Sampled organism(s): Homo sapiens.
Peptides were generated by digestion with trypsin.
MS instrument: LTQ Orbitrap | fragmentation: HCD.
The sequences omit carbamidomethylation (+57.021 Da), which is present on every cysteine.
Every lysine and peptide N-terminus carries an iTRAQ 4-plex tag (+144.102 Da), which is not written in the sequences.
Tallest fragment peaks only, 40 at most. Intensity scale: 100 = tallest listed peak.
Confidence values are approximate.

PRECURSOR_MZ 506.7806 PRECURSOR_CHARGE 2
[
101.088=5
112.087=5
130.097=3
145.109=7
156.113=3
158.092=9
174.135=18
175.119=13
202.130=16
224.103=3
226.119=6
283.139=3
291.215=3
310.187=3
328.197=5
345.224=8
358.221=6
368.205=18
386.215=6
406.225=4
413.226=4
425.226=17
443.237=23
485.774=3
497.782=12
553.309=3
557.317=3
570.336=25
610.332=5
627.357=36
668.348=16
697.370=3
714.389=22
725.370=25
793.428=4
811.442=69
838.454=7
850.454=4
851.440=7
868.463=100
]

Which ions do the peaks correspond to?
112.087	imm(R-NH3)
145.109	intact tag
158.092	y1-NH3+
174.135	a1+
175.119	y1+
202.130	b1+
226.119	PQ internal
283.139	GPQ internal
328.197	y3-NH3+
345.224	y3+
358.221	a3+
368.205	b3-H2O+
386.215	b3+
406.225	y8++
425.226	b4-H2O+
443.237	b4+
497.782	precursor-H2O++
553.309	y5-NH3+
570.336	y5+
610.332	y6-NH3+
627.357	y6+
668.348	b6+
697.370	a7+
714.389	y7+
725.370	b7+
793.428	y8-H2O+
811.442	y8+
838.454	b8+

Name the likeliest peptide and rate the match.
  GPSGPQGIR 0.90